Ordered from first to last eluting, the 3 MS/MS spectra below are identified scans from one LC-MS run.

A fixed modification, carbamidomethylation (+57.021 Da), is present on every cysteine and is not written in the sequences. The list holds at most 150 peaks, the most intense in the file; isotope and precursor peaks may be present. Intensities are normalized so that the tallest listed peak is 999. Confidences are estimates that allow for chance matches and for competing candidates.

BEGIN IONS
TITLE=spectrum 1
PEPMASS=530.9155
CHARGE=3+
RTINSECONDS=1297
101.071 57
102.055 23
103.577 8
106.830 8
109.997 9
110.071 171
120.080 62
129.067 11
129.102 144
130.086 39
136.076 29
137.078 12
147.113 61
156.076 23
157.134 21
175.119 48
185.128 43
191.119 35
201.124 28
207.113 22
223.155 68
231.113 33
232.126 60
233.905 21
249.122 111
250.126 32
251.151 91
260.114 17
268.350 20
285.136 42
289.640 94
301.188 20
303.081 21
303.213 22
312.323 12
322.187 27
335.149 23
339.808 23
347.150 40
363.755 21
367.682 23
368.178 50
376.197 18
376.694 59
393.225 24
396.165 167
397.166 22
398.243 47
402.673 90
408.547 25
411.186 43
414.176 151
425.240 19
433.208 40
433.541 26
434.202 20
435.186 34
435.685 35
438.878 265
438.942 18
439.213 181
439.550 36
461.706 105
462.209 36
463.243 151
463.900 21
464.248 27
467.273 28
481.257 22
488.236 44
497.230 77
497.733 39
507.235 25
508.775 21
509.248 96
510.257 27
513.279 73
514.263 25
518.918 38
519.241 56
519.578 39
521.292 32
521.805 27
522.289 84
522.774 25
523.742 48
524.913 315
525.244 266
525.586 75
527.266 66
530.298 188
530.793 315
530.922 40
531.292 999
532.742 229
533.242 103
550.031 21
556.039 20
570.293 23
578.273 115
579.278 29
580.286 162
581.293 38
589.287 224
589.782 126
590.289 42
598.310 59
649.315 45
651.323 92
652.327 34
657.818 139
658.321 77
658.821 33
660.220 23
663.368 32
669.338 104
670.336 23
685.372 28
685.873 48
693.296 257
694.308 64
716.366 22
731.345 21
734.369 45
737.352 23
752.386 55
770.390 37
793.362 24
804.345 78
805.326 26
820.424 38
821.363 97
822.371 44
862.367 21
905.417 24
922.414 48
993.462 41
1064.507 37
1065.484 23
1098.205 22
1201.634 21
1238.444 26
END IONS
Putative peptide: EFHLAATQDDCRK - confident
Modifications: only the fixed ones; Backbone bonds with an ion: 12 of 12; Order not shown by the fragments: none
Identified fragments:
147.11: y_1
303.21: y_2
463.24: y_3
232.13: y_3++
578.27: y_4
289.64: y_4++
693.30: y_5
347.15: y_5++
821.36: y_6
411.19: y_6++
922.41: y_7
461.71: y_7++
993.46: y_8
497.23: y_8++
532.74: y_9++
589.29: y_10++
657.82: y_11++
438.88: y_11+++
731.35: y_12++
414.18: b_3
527.27: b_4
598.31: b_5
669.34: b_6
770.39: b_7
507.24: b_9++
129.10: y_1-H2O
130.09: y_1-NH3
804.35: y_6-NH3
402.67: y_6-NH3++
523.74: y_9-H2O++
649.32: y_11-NH3++
396.17: b_3-H2O
509.25: b_4-H2O
580.29: b_5-H2O
651.32: b_6-H2O
752.39: b_7-H2O
376.69: b_7-H2O++
102.06: a_1
249.12: a_2
524.91: prec-H2O+++
157.13: internal-LA-CO
185.13: internal-LA
223.16: internal-HL-CO
251.15: internal-HL
285.14: internal-FH
322.19: internal-HLA
393.23: internal-HLAA
101.07: Imm-Q
110.07: Imm-H
120.08: Imm-F
250.13: a_2 M+1
397.17: b_3-H2O M+1
439.21: y_11+++ M+1
439.55: y_11+++ M+2
462.21: y_7++ M+1
464.25: y_3 M+1
497.73: y_8++ M+1
525.24: prec-H2O+++ M+1
533.24: y_9++ M+1
579.28: y_4 M+1
581.29: b_5-H2O M+1
652.33: b_6-H2O M+1
658.32: y_11++ M+1
658.82: y_11++ M+2
670.34: b_6 M+1
822.37: y_6 M+1

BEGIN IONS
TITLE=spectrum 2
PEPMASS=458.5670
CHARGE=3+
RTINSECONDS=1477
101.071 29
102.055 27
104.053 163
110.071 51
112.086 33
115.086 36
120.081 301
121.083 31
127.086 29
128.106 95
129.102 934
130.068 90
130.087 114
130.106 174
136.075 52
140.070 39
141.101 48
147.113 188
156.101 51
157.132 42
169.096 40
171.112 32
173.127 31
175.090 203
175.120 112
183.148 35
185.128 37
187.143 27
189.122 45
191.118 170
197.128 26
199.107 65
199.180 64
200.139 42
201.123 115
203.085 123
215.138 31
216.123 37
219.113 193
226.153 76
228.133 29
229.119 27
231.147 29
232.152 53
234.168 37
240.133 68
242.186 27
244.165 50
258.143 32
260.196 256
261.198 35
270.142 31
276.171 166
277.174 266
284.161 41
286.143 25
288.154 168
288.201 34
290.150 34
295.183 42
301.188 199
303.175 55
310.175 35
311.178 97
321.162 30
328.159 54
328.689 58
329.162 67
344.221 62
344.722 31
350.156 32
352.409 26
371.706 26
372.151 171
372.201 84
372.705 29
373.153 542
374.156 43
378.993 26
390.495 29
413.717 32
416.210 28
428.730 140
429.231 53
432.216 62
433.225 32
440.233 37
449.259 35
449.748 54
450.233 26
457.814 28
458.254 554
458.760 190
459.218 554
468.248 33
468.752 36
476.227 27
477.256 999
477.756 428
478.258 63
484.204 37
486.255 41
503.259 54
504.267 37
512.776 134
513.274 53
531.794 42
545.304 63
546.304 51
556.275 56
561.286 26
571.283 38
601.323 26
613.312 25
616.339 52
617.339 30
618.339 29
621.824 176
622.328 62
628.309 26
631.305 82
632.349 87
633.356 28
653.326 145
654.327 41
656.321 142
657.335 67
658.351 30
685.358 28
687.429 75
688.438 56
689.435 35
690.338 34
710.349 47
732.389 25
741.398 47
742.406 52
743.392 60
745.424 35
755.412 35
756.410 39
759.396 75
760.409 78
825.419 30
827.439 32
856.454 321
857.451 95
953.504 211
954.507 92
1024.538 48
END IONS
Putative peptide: MAFAPPKNTDGPK - confident
Modifications: none; Backbone bonds with an ion: 11 of 12; Order not shown by the fragments: N8-T9
Identified fragments:
147.11: y_1
244.17: y_2
301.19: y_3
416.21: y_4
631.31: y_6
759.40: y_7
856.45: y_8
428.73: y_8++
953.50: y_9
477.26: y_9++
1024.54: y_10
512.78: y_10++
621.82: y_12++
203.09: b_2
350.16: b_3
743.39: b_7
372.20: b_7++
129.10: y_1-H2O
130.09: y_1-NH3
226.15: y_2-H2O
284.16: y_3-NH3
741.40: y_7-H2O
468.25: y_9-H2O++
613.31: y_12-NH3++
175.09: a_2
290.15: internal-AFA
459.22: internal-KNTD
556.28: internal-PKNTD
653.33: internal-PPKNTD
104.05: Imm-M
120.08: Imm-F
121.08: Imm-F M+1
130.11: y_1-H2O M+1
372.71: b_7++ M+1
429.23: y_8++ M+1
468.75: y_9-H2O++ M+1
477.76: y_9++ M+1
478.26: y_9++ M+2
513.27: y_10++ M+1
622.33: y_12++ M+1
654.33: internal-PPKNTD M+1
857.45: y_8 M+1
954.51: y_9 M+1

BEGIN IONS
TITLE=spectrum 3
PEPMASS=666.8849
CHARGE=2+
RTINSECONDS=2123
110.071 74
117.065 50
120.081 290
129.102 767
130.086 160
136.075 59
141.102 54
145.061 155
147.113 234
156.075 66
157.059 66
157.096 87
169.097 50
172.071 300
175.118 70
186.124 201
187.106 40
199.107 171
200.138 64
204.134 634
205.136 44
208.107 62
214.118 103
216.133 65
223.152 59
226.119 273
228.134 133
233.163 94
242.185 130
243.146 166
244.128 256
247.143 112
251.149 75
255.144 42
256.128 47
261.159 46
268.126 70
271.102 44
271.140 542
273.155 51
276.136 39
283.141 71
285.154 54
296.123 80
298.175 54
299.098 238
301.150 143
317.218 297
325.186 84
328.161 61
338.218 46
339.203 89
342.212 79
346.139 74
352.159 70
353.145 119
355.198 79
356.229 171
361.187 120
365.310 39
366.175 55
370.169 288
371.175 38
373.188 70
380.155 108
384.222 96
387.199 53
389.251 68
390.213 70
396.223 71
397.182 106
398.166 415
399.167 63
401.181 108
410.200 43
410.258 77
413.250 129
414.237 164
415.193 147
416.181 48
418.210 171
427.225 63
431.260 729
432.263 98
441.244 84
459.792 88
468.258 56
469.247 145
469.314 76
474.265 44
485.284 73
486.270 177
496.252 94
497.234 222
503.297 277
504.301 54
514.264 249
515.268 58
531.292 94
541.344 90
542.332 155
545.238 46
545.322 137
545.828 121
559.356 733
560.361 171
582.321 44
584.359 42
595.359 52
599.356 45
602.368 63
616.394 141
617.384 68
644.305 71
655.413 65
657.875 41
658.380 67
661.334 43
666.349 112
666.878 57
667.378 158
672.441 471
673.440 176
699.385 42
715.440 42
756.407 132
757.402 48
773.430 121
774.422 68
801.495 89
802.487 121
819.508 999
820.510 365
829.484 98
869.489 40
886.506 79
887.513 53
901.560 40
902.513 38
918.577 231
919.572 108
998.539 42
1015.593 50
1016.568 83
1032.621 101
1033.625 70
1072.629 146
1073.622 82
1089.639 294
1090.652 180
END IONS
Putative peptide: SGVGNVFIKNLGK - confident
Modifications: none; Backbone bonds with an ion: 11 of 12; Order not shown by the fragments: S1-G2
Identified fragments:
147.11: y_1
204.13: y_2
317.22: y_3
431.26: y_4
559.36: y_5
672.44: y_6
819.51: y_7
410.26: y_7++
918.58: y_8
459.79: y_8++
1032.62: y_9
1089.64: y_10
545.32: y_10++
145.06: b_2
244.13: b_3
301.15: b_4
415.19: b_5
514.26: b_6
661.33: b_7
902.51: b_9
129.10: y_1-H2O
130.09: y_1-NH3
186.12: y_2-H2O
187.11: y_2-NH3
413.25: y_4-H2O
414.24: y_4-NH3
542.33: y_5-NH3
655.41: y_6-NH3
802.49: y_7-NH3
1015.59: y_9-NH3
226.12: b_3-H2O
283.14: b_4-H2O
397.18: b_5-H2O
398.17: b_5-NH3
496.25: b_6-H2O
497.23: b_6-NH3
644.31: b_7-NH3
756.41: b_8-H2O
998.54: b_10-H2O
117.07: a_2
216.13: a_3
273.16: a_4
387.20: a_5
486.27: a_6
657.88: prec-H2O++
157.10: internal-GV
172.07: internal-GN
200.14: internal-NL-CO
214.12: internal-NV
228.13: internal-NL
233.16: internal-FI-CO
242.19: internal-IK
243.15: internal-KN
247.14: internal-VF
261.16: internal-FI
271.14: internal-VGN
285.15: internal-NLG
328.16: internal-GVGN
356.23: internal-IKN
361.19: internal-NVF
389.25: internal-FIK
418.21: internal-GNVF
469.31: internal-IKNL
503.30: internal-FIKN
120.08: Imm-F
205.14: y_2 M+1
399.17: b_5-NH3 M+1
432.26: y_4 M+1
504.30: internal-FIKN M+1
515.27: b_6 M+1
545.83: y_10++ M+1
560.36: y_5 M+1
673.44: y_6 M+1
820.51: y_7 M+1
919.57: y_8 M+1
1033.63: y_9 M+1

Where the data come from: Experimental condition: run type: standard. The fragments were produced by HCD. The sample consists of synthetic peptides.